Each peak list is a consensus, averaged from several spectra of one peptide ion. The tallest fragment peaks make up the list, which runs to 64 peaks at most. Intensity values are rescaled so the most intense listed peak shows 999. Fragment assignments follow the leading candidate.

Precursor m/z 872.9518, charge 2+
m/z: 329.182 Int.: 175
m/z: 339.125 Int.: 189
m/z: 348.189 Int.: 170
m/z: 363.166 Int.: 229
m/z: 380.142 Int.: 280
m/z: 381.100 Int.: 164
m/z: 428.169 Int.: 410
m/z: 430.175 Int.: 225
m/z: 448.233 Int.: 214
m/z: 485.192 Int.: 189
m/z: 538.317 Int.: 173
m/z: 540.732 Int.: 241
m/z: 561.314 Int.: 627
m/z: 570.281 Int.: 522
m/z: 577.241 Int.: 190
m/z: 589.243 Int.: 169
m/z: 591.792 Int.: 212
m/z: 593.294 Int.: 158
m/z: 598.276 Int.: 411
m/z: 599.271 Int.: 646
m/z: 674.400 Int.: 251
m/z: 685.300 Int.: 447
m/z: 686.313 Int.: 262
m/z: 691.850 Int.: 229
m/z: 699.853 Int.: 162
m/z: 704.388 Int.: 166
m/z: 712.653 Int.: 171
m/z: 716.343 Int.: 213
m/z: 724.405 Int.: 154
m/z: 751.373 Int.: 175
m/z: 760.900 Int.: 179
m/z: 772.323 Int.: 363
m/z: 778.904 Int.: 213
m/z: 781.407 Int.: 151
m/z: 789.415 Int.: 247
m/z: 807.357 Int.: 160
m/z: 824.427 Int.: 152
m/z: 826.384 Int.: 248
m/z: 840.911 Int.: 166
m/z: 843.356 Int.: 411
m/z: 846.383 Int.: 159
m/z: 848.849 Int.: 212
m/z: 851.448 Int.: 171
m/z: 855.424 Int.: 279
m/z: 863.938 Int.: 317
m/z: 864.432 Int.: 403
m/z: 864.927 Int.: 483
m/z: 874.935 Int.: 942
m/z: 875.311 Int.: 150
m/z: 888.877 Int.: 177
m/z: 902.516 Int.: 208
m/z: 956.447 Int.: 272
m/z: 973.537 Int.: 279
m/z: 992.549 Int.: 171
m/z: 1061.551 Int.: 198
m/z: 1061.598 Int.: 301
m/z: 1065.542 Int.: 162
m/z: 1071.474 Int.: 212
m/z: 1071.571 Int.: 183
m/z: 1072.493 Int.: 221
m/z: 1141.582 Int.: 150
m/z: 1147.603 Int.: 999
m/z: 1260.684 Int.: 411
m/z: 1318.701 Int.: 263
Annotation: 448.23 is y4 | 561.31 is y5 +L | 674.40 is y6 +L | 789.42 is y7 +D | 902.52 is y8 +L | 973.54 is y9 +A | 1147.60 is y11 +SS | 1260.68 is y12 +L | 824.43 is y16++ | 428.17 is b4 | 485.19 is b5 +G | 598.28 is b6 +L | 685.30 is b7 +S | 772.32 is b8 +S | 843.36 is b9 +A | 956.45 is b10 +L | 1071.47 is b11 +D | 329.18 is y3-H2O | 751.37 is y15-NH3++ | 570.28 is a6 | 863.94 is parent-H2O++ | 864.43 is parent-NH3++ | 686.31 is b7 13C | 864.93 is parent-NH3++ 13C | 1072.49 is b11 13C
Matches:
- PENSGLSSALDLLTEAK | 99%
Modifications: none | Chemical formula: C74H125N19O29 | Theoretical neutral mass: 1743.8891 Da

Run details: The sample was obtained from Zea mays. Ions fragmented via CID.